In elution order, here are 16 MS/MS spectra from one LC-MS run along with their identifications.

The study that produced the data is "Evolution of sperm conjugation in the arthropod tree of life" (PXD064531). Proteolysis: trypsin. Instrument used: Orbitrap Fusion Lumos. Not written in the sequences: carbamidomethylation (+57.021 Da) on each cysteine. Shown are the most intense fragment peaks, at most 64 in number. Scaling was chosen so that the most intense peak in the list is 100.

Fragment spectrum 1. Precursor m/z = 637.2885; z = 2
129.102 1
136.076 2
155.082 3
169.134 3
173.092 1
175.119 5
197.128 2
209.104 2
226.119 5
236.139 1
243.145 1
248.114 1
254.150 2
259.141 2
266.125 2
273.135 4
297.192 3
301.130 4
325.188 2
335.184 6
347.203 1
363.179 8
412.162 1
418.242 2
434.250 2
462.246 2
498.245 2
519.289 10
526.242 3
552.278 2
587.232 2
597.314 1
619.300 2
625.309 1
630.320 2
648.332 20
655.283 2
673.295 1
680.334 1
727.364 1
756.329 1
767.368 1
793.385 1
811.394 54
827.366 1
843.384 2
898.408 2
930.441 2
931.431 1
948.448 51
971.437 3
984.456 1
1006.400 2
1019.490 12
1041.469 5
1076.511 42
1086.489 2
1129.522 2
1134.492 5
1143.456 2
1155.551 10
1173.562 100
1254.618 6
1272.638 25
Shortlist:
* EAETYQYQNK - 90%
Mods: none
Theoretical neutral mass: 1272.5622 Da
Bond coverage: 3 of 9
Residues whose order the peaks leave open: E1-T4, Y7-K10
Labelled peaks: 129.102 = y1-H2O, 136.076 = immonium Y, 173.092 = a2, 243.145 = y2-H2O, 552.278 = y4, 680.334 = y5, 843.384 = y6

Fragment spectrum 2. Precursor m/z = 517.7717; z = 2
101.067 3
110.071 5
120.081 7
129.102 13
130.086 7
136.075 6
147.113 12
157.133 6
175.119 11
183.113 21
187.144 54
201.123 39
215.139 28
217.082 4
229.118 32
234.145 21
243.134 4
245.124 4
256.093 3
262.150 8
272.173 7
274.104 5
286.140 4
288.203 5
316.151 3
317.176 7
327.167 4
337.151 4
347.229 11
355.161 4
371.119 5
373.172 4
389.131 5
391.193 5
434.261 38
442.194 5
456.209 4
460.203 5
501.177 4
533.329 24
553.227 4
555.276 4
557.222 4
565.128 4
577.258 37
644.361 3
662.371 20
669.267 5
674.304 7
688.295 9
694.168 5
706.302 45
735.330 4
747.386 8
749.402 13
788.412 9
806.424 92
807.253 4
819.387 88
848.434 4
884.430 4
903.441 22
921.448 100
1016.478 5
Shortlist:
* LDGSEVSLSK - 99%
Mods: none
Theoretical neutral mass: 1033.5292 Da
Bond coverage: 9 of 9
Residues whose order the peaks leave open: none
Labelled peaks: 129.102 = y1-H2O, 130.086 = y1-NH3, 147.113 = y1, 201.123 = a2, 217.082 = internal-SE, 229.118 = b2, 234.145 = y2, 256.093 = internal-GSE-H2O, 274.104 = internal-GSE, 286.140 = b3, 316.151 = internal-SEV, 347.229 = y3, 355.161 = b4-H2O, 373.172 = b4, 389.131 = internal-DGSE, 434.261 = y4, 533.329 = y5, 644.361 = y6-H2O, 662.371 = y6, 749.402 = y7, 788.412 = y8-H2O, 806.424 = y8, 903.441 = y9-H2O, 921.448 = y9
Further peaks fit a co-eluting peptide: TLLEGEESR, 2+, precursor 517.26. Ions: 175.119 = y1, 215.139 = b2, 262.150 = y2, 391.193 = y3, 577.258 = y5, 706.302 = y6, 819.387 = y7

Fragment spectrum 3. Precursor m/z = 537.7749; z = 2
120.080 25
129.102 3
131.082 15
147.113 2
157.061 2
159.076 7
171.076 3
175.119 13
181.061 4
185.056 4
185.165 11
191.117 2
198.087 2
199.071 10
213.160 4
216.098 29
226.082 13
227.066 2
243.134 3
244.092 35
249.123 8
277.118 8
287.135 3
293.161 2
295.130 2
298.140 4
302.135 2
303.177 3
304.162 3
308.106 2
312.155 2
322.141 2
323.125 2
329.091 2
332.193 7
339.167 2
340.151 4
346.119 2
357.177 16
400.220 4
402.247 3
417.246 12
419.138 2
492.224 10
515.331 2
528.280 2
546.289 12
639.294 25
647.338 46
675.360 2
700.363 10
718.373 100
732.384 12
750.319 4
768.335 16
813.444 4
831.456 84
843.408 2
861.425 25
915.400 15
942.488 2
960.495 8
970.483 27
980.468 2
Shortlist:
* NELATELER - 99%
Mods: none
Theoretical neutral mass: 1073.5353 Da
Bond coverage: 8 of 8
Residues whose order the peaks leave open: none
Labelled peaks: 175.119 = y1, 216.098 = a2, 226.082 = b2-H2O, 227.066 = b2-NH3, 243.134 = internal-EL, 244.092 = b2, 287.135 = y2-NH3, 302.135 = internal-ATE, 304.162 = y2, 339.167 = b3-H2O, 340.151 = b3-NH3, 357.177 = b3, 400.220 = y3-NH3, 417.246 = y3, 528.280 = y4-H2O, 546.289 = y4, 647.338 = y5, 700.363 = y6-H2O, 718.373 = y6, 813.444 = y7-H2O, 831.456 = y7, 942.488 = y8-H2O, 960.495 = y8
Further peaks fit a co-eluting peptide: SAFEFCGQK, 2+, precursor 537.24. Ions: 147.113 = y1, 159.076 = b2, 332.193 = y3, 492.224 = y4, 639.294 = y5, 768.335 = y6, 915.400 = y7

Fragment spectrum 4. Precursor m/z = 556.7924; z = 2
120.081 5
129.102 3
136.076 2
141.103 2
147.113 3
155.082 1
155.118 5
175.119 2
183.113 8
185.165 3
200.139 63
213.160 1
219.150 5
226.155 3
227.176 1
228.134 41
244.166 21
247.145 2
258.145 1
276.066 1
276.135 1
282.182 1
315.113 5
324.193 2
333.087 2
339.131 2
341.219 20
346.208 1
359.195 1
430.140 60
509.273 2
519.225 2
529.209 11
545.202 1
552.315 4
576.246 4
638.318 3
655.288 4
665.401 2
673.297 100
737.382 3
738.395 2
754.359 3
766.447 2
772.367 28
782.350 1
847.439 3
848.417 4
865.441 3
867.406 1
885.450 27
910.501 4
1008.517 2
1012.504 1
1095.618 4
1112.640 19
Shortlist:
* NIIVPGCDPK - 99%
Mods: only the fixed ones
Theoretical neutral mass: 1111.5696 Da
Bond coverage: 8 of 9
Residues whose order the peaks leave open: N1-I2
Labelled peaks: 129.102 = y1-H2O, 147.113 = y1, 155.082 = internal-PG, 185.165 = internal-IV-CO, 200.139 = a2, 213.160 = internal-IV, 226.155 = y2-H2O, 227.176 = internal-II, 228.134 = b2, 244.166 = y2, 276.066 = internal-CD, 315.113 = internal-PGC, 324.193 = b3-NH3, 333.087 = internal-GCD, 341.219 = b3, 359.195 = y3, 430.140 = internal-PGCD, 519.225 = y4, 576.246 = y5, 655.288 = y6-H2O, 673.297 = y6, 754.359 = y7-H2O, 772.367 = y7, 885.450 = y8
Further peaks fit a co-eluting peptide: VFQVEYAQK, 2+, precursor 556.29. Ions: 247.145 = b2, 346.208 = y3, 509.273 = y4, 638.318 = y5, 737.382 = y6, 865.441 = y7

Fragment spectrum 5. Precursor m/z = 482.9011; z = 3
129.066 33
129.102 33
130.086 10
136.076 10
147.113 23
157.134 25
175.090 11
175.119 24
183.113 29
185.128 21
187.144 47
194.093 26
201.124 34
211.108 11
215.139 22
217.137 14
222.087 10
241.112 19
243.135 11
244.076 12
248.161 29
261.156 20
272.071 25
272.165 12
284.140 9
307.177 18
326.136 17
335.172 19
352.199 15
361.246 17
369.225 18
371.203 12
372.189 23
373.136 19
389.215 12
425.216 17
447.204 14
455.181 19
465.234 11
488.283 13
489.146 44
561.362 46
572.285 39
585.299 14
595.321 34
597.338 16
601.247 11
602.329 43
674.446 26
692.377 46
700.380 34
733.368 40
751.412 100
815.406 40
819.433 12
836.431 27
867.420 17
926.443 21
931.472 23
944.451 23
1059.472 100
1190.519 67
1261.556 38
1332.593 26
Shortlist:
* EVDEQIMNVQNK - 98%
Mods: none
Theoretical neutral mass: 1445.6820 Da
Bond coverage: 7 of 11
Residues whose order the peaks leave open: E1-Q5
Labelled peaks: 129.102 = y1-H2O, 130.086 = y1-NH3, 147.113 = y1, 201.124 = a2, 211.108 = b2-H2O, 261.156 = y2, 326.136 = b3-H2O, 371.203 = y3-H2O, 372.189 = y3-NH3, 389.215 = y3, 455.181 = b4-H2O, 488.283 = y4, 585.299 = y5-NH3, 601.247 = b5, 602.329 = y5, 733.368 = y6
Further peaks fit a co-eluting peptide: IAAMDEDKFSYR, 3+, precursor 482.56. Ions: 175.119 = y1, 185.128 = b2, 425.216 = y3, 572.285 = y4, 700.380 = y5, 815.406 = y6, 944.451 = y7, 1059.472 = y8, 1190.519 = y9, 1261.556 = y10, 1332.593 = y11

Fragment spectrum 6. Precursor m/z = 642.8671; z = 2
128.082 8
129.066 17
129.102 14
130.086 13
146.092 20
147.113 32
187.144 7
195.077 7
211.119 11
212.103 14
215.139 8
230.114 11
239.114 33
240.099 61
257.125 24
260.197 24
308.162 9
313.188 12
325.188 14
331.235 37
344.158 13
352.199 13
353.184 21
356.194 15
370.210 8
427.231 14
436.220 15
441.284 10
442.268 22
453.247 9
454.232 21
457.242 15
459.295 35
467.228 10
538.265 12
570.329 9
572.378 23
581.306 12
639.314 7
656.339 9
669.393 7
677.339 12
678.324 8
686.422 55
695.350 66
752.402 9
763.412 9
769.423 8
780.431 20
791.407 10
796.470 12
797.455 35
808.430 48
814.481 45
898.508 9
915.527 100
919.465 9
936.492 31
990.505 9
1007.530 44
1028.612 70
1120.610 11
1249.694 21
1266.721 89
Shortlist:
* QQLTQNIQALK - 99%
Mods: none
Theoretical neutral mass: 1283.7197 Da
Bond coverage: 9 of 10
Residues whose order the peaks leave open: none
Labelled peaks: 129.102 = y1-H2O, 130.086 = y1-NH3, 147.113 = y1, 187.144 = internal-LT-CO, 212.103 = internal-TQ-H2O, 215.139 = internal-LT, 230.114 = internal-TQ, 239.114 = b2-H2O, 240.099 = b2-NH3, 257.125 = b2, 260.197 = y2, 313.188 = internal-IQA, 331.235 = y3, 344.158 = internal-TQN, 352.199 = b3-H2O, 353.184 = b3-NH3, 356.194 = internal-QNI, 370.210 = b3, 427.231 = internal-NIQA, 441.284 = y4-H2O, 442.268 = y4-NH3, 453.247 = b4-H2O, 454.232 = b4-NH3, 457.242 = internal-LTQN, 459.295 = y4, 570.329 = y10-NH3²⁺, 572.378 = y5, 581.306 = b5-H2O, 669.393 = y6-NH3, 686.422 = y6, 695.350 = b6-H2O, 797.455 = y7-NH3, 808.430 = b7-H2O, 814.481 = y7, 898.508 = y8-NH3, 915.527 = y8, 936.492 = b8-H2O, 1007.530 = b9-H2O, 1028.612 = y9, 1120.610 = b10-H2O

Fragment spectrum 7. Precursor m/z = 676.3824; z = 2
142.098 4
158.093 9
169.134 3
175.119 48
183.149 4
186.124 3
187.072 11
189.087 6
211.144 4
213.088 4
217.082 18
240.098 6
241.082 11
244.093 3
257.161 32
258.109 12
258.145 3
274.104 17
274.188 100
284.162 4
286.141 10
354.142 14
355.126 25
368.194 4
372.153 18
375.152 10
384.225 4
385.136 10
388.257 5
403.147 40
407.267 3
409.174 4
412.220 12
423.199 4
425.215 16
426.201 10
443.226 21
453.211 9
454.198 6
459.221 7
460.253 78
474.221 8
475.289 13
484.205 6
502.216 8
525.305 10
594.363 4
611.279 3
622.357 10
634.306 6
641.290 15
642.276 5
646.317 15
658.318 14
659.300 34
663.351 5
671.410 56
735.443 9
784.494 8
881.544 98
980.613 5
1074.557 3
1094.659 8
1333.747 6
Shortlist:
* QENVPLPVSGAIK - 99%
Mods: none
Theoretical neutral mass: 1350.7507 Da
Bond coverage: 7 of 12
Residues whose order the peaks leave open: Q1-E2, P7-V8, G10-K13
Labelled peaks: 240.098 = b2-H2O, 241.082 = b2-NH3, 258.109 = b2, 284.162 = internal-PVS, 354.142 = b3-H2O, 355.126 = b3-NH3, 372.153 = b3, 388.257 = y4, 407.267 = internal-VPLP, 412.220 = internal-PVSGA, 453.211 = b4-H2O, 454.198 = b4-NH3, 475.289 = y5, 525.305 = internal-PVSGAI, 663.351 = b6-H2O, 671.410 = y7, 784.494 = y8, 881.544 = y9, 980.613 = y10, 1074.557 = b11-H2O, 1094.659 = y11

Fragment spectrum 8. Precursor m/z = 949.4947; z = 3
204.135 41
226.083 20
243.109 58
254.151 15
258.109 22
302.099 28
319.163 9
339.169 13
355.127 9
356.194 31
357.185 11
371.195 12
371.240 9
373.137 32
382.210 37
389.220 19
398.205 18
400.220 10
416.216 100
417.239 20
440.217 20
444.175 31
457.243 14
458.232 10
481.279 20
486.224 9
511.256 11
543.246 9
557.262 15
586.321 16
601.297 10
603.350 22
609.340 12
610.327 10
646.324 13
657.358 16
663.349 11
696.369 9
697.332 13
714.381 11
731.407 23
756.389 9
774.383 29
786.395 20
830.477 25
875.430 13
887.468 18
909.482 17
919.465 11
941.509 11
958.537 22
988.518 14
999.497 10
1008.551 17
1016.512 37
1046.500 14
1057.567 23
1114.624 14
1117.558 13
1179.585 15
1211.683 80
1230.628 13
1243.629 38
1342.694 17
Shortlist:
* NQLTPYKQEQLEYPGVQVQSVNVGK - 99%
Mods: none
Theoretical neutral mass: 2845.4610 Da
Bond coverage: 11 of 24
Residues whose order the peaks leave open: N1-Q2, P5-Q10, L11-Y13, G15-V16, S20-V23, G24-K25
Labelled peaks: 204.135 = y2, 226.083 = b2-NH3, 243.109 = b2, 254.151 = internal-PGV, 339.169 = b3-NH3, 356.194 = b3, 371.195 = internal-EQL, 382.210 = internal-PGVQ, 389.220 = internal-PYK, 400.220 = y4-NH3, 440.217 = b4-NH3, 457.243 = b4, 481.279 = internal-PGVQV, 586.321 = y6-NH3, 603.350 = y6, 609.340 = internal-PGVQVQ, 646.324 = internal-PYKQE, 663.349 = b11-H2O²⁺, 714.381 = y7-NH3, 731.407 = y7, 774.383 = internal-PYKQEQ, 830.477 = y8, 941.509 = y9-NH3, 958.537 = y9, 1114.624 = y11, 1211.683 = y12, 1230.628 = b10

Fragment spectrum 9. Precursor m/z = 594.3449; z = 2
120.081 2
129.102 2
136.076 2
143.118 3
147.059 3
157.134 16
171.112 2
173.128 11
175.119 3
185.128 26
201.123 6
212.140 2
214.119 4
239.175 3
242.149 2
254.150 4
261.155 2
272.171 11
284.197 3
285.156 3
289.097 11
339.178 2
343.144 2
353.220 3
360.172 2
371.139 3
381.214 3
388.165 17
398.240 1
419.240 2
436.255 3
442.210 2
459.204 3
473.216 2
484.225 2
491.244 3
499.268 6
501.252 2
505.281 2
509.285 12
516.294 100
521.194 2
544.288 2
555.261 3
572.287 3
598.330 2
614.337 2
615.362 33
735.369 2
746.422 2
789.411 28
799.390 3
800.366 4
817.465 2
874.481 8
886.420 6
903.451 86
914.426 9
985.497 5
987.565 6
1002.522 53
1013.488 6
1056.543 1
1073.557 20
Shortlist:
* TVIGAIQMINK - 90%
Mods: none
Theoretical neutral mass: 1186.6744 Da
Bond coverage: 6 of 10
Residues whose order the peaks leave open: T1-V2, I6-Q7, M8-I9, N10-K11
Labelled peaks: 129.102 = y1-H2O, 173.128 = a2, 201.123 = b2, 261.155 = y2, 353.220 = b4-H2O, 505.281 = y4, 746.422 = y6, 817.465 = y7, 874.481 = y8, 987.565 = y9

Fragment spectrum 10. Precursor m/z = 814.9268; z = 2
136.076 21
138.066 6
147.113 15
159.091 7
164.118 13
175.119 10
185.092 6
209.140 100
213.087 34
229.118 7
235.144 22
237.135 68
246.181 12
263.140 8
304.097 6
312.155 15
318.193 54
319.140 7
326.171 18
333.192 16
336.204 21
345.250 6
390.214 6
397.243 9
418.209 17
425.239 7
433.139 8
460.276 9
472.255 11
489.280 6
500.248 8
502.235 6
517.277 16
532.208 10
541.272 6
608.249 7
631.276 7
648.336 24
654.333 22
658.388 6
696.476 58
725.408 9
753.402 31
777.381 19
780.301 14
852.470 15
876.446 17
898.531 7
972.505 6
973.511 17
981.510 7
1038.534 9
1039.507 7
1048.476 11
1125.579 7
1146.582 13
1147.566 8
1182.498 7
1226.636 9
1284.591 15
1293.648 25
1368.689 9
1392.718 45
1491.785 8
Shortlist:
* HVVFGNVVEGMDVVK - 99%
Mods: none
Theoretical neutral mass: 1627.8392 Da
Bond coverage: 13 of 14
Residues whose order the peaks leave open: G5-N6
Labelled peaks: 147.113 = y1, 209.140 = a2, 229.118 = internal-VE, 237.135 = b2, 246.181 = y2, 304.097 = internal-GMD, 318.193 = b3-H2O, 319.140 = internal-FGN, 336.204 = b3, 345.250 = y3, 418.209 = internal-VFGN, 433.139 = internal-EGMD, 460.276 = y4, 648.336 = y6, 654.333 = b6, 725.408 = a7, 753.402 = b7, 777.381 = y7, 852.470 = b8, 876.446 = y8, 981.510 = b9, 1038.534 = b10, 1146.582 = y11, 1284.591 = b12, 1293.648 = y12, 1392.718 = y13, 1491.785 = y14

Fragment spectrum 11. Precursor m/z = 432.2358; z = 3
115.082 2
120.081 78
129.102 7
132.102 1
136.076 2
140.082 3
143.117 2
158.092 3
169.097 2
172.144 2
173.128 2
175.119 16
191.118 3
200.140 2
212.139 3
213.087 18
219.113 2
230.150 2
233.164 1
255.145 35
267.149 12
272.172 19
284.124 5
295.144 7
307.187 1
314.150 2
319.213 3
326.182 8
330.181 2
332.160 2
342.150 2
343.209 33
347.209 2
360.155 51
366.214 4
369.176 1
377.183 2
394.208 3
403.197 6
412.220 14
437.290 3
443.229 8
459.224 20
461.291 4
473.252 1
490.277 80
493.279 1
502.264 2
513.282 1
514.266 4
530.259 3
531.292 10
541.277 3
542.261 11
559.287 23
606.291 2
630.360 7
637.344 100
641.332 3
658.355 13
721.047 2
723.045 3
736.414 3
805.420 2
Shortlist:
* KAPDFVFFAPR - 99%
Mods: none
Theoretical neutral mass: 1293.6870 Da
Bond coverage: 8 of 10
Residues whose order the peaks leave open: K1-A2, P3-D4
Labelled peaks: 120.081 = immonium F, 158.092 = y1-NH3, 169.097 = internal-AP, 172.144 = a2, 175.119 = y1, 191.118 = internal-FA-CO, 200.140 = b2, 213.087 = internal-PD, 219.113 = internal-FA, 255.145 = y2-NH3, 267.149 = internal-FF-CO, 272.172 = y2, 284.124 = internal-APD, 295.144 = internal-FF, 326.182 = y3-NH3, 343.209 = y3, 360.155 = internal-PDF, 394.208 = b4-H2O, 412.220 = b4, 459.224 = internal-PDFV, 473.252 = y4-NH3, 490.277 = y4, 531.292 = a5, 541.277 = b5-H2O, 542.261 = b5-NH3, 559.287 = b5, 606.291 = internal-PDFVF, 630.360 = a6, 637.344 = y5, 641.332 = b6-NH3, 658.355 = b6, 736.414 = y6, 805.420 = b7

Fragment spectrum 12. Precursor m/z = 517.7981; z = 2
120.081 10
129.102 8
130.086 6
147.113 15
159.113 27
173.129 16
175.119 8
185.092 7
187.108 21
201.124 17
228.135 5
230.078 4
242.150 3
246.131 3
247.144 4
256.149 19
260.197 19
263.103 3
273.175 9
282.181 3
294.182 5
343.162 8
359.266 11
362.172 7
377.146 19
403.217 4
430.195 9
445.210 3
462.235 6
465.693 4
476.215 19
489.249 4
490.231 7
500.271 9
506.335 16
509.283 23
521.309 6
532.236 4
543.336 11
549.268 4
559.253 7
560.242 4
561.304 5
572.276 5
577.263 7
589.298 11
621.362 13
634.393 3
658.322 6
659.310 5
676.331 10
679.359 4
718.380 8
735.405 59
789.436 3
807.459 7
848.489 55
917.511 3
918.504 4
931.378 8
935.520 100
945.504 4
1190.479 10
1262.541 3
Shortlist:
* VSLNDFVIK - 99%
Mods: none
Theoretical neutral mass: 1033.5808 Da
Bond coverage: 8 of 8
Residues whose order the peaks leave open: none
Labelled peaks: 120.081 = immonium F, 129.102 = y1-H2O, 130.086 = y1-NH3, 147.113 = y1, 159.113 = a2, 173.129 = internal-SL-CO, 187.108 = b2, 201.124 = internal-SL, 228.135 = internal-LN, 230.078 = internal-ND, 247.144 = internal-FV, 260.197 = y2, 263.103 = internal-DF, 282.181 = b3-H2O, 343.162 = internal-LND, 359.266 = y3, 362.172 = internal-DFV, 377.146 = internal-NDF, 430.195 = internal-SLND, 476.215 = internal-NDFV, 490.231 = internal-LNDF, 506.335 = y4, 509.283 = precursor-NH3²⁺, 621.362 = y5, 658.322 = b6-H2O, 659.310 = b6-NH3, 676.331 = b6, 718.380 = y6-NH3, 735.405 = y6, 848.489 = y7, 917.511 = y8-H2O, 935.520 = y8

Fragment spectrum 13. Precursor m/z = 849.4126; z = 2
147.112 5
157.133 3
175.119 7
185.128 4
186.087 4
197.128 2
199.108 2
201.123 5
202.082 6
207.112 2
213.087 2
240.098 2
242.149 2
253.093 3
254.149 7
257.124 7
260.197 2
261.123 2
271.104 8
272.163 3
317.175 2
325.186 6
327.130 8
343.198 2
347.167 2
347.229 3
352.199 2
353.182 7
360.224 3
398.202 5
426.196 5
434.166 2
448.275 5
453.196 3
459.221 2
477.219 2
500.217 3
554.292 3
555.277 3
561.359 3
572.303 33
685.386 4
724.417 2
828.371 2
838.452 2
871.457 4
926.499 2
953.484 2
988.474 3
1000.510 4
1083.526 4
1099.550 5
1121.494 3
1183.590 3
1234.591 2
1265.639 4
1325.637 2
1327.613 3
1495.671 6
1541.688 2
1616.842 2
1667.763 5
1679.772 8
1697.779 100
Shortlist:
* [Gln->pyro-Glu]-QGALM[Oxidation]VM[Oxidation]NNYLTSIK - 90%
Mods: cyclisation to pyroglutamate on the N-terminus, oxidation on M5 and oxidation on M7
Theoretical neutral mass: 1696.8164 Da
Bond coverage: 10 of 14
Residues whose order the peaks leave open: Q1-A3, M7-N9
Labelled peaks: 147.112 = y1, 240.098 = b3, 260.197 = y2, 325.186 = a4, 347.229 = y3, 353.182 = b4, 448.275 = y4, 500.217 = b5, 561.359 = y5, 724.417 = y6, 1099.550 = y9

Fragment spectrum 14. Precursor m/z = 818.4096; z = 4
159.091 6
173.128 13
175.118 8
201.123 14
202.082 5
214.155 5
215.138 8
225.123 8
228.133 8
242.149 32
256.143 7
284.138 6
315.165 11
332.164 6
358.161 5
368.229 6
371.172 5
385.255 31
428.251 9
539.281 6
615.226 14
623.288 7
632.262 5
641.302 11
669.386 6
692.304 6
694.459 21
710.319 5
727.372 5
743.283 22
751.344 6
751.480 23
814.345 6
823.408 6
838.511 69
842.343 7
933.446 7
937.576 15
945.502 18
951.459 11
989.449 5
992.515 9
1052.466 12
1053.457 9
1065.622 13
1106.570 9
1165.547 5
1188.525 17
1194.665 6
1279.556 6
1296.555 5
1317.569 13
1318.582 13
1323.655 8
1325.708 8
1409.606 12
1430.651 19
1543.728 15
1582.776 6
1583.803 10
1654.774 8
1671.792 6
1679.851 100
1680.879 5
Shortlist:
* TVMYSQLQPWSAAGAPPCMEQVSGPLVPLR - 99%
Mods: only the fixed ones
Theoretical neutral mass: 3269.6035 Da
Bond coverage: 15 of 29
Residues whose order the peaks leave open: T1-V2, Y4-Q6, P9-A15, P16-C18, P25-V27, P28-L29
Labelled peaks: 159.091 = immonium W, 173.128 = a2, 175.118 = y1, 201.123 = b2, 214.155 = internal-QL-CO, 228.133 = internal-QV, 242.149 = internal-QL, 256.143 = internal-PW-CO, 284.138 = internal-PW, 315.165 = internal-QVS, 332.164 = b3, 368.229 = y3-NH3, 371.172 = internal-PWS, 385.255 = y3, 615.226 = internal-PPCME, 692.304 = b6-H2O, 694.459 = y6, 710.319 = b6, 743.283 = internal-PPCMEQ, 751.480 = y7, 823.408 = b7, 838.511 = y8, 933.446 = b8-H2O, 937.576 = y9, 951.459 = b8, 1065.622 = y10, 1194.665 = y11, 1325.708 = y12, 1671.792 = b16-NH3, 1679.851 = y15

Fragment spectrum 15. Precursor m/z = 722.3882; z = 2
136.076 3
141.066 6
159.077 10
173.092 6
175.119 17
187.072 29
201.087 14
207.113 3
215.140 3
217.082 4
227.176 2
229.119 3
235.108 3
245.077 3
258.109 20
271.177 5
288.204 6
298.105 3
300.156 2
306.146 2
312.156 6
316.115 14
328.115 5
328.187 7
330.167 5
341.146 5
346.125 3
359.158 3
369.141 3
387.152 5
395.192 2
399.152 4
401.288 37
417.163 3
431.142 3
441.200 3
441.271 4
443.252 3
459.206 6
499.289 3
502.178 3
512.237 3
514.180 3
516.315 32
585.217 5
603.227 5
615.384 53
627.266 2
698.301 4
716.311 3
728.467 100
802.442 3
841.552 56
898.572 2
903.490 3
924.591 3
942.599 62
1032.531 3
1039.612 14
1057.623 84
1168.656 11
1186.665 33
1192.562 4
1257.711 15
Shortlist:
* ADAEDTLLVDLLR - 99%
Mods: none
Theoretical neutral mass: 1442.7617 Da
Bond coverage: 11 of 12
Residues whose order the peaks leave open: A1-D2
Labelled peaks: 159.077 = a2, 173.092 = internal-AE-CO, 175.119 = y1, 187.072 = b2, 201.087 = internal-AE, 215.140 = internal-TL, 217.082 = internal-DT, 227.176 = internal-LL, 229.119 = internal-DL, 245.077 = internal-ED, 258.109 = b3, 271.177 = y2-NH3, 288.204 = y2, 298.105 = internal-DAE-H2O, 312.156 = internal-DTL-H2O, 316.115 = internal-DAE, 328.115 = internal-EDT-H2O, 328.187 = internal-LVD, 330.167 = internal-DTL, 346.125 = internal-EDT, 359.158 = a4, 369.141 = b4-H2O, 387.152 = b4, 401.288 = y3, 417.163 = internal-AEDT, 431.142 = internal-DAED, 441.271 = internal-LLVD, 443.252 = internal-DTLL, 459.206 = internal-EDTL, 499.289 = y4-NH3, 502.178 = b5, 516.315 = y4, 585.217 = b6-H2O, 603.227 = b6, 615.384 = y5, 698.301 = b7-H2O, 716.311 = b7, 728.467 = y6, 841.552 = y7, 924.591 = y8-H2O, 942.599 = y8, 1039.612 = y9-H2O, 1057.623 = y9, 1168.656 = y10-H2O, 1186.665 = y10, 1257.711 = y11

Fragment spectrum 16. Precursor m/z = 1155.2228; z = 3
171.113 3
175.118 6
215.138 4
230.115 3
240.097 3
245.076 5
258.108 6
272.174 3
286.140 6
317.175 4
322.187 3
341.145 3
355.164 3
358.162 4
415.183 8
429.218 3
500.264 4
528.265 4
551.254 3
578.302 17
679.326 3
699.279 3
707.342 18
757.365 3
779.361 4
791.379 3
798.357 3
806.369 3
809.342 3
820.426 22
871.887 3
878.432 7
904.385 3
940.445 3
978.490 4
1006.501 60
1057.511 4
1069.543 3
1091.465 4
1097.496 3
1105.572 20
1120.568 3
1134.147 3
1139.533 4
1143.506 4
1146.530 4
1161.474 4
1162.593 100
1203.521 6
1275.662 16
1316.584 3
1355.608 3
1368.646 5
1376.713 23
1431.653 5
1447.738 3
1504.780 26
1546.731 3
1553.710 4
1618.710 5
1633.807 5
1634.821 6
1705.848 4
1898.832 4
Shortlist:
* GIDEIYVEHM[Oxidation]LDGEAAAEGATLGVWIEQQFR - 99%
Mods: oxidation on M10
Theoretical neutral mass: 3462.6402 Da
Bond coverage: 20 of 30
Residues whose order the peaks leave open: G1-I2, Y6-M10, L11-D12, G13-E14
Labelled peaks: 171.113 = b2, 175.118 = y1, 215.138 = internal-TL, 240.097 = internal-EQ-H2O, 245.076 = internal-DE, 258.108 = internal-EQ, 286.140 = b3, 322.187 = y2, 415.183 = b4, 528.265 = b5, 578.302 = y4, 707.342 = y5, 809.342 = b14²⁺, 820.426 = y6, 1006.501 = y7, 1105.572 = y8, 1139.533 = b10-CH4SO, 1162.593 = y9, 1203.521 = b10, 1275.662 = y10, 1376.713 = y11, 1431.653 = b12, 1447.738 = y12, 1504.780 = y13, 1553.710 = b14-CH4SO, 1633.807 = y14, 1634.821 = y14 isotope